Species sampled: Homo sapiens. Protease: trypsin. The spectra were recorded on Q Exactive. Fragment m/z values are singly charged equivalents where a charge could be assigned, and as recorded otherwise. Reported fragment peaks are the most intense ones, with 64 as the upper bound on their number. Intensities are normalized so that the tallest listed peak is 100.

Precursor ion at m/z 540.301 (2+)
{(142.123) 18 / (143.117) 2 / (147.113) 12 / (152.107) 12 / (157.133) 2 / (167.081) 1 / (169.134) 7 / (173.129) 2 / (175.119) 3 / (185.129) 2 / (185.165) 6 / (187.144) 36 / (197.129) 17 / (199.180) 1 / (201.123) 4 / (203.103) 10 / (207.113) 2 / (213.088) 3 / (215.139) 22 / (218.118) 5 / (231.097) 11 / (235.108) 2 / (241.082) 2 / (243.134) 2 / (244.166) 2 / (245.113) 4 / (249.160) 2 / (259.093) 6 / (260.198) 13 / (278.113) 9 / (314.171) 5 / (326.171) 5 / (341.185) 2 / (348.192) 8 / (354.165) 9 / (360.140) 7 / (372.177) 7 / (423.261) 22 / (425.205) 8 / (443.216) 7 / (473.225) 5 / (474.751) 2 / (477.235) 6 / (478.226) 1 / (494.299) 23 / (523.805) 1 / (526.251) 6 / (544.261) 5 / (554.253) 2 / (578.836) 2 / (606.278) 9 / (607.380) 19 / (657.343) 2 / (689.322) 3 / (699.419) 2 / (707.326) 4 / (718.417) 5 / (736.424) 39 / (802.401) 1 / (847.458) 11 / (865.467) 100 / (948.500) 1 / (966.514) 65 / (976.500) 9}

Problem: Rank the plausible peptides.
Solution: LTEELAYLK (secure)

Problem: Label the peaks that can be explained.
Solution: 147.113 is y(1); 157.133 is int. LA-CO; 185.129 is int. LA; 187.144 is a(2); 197.129 is b(2)-H2O; 203.103 is int. TE-CO; 207.113 is int. AY-CO; 213.088 is int. TE-H2O; 215.139 is b(2); 231.097 is int. TE; 235.108 is int. AY; 241.082 is int. EE-H2O; 243.134 is int. EL; 259.093 is int. EE; 260.198 is y(2); 314.171 is int. ELA; 326.171 is b(3)-H2O; 348.192 is int. LAY; 354.165 is int. EEL-H2O; 360.140 is int. TEE; 372.177 is int. EEL; 423.261 is y(3); 443.216 is int. EELA; 473.225 is b(4); 474.751 is y(8)-H2O++; 477.235 is int. ELAY; 494.299 is y(4); 607.380 is y(5); 657.343 is b(6); 718.417 is y(6)-H2O; 736.424 is y(6); 802.401 is b(7)-H2O; 847.458 is y(7)-H2O; 865.467 is y(7); 948.500 is y(8)-H2O; 966.514 is y(8)

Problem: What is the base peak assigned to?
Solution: The peak at m/z 865.467 comes from y(7), that is, the last 7 residues (EELAYLK), charge 1+.

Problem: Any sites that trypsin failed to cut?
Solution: It has none.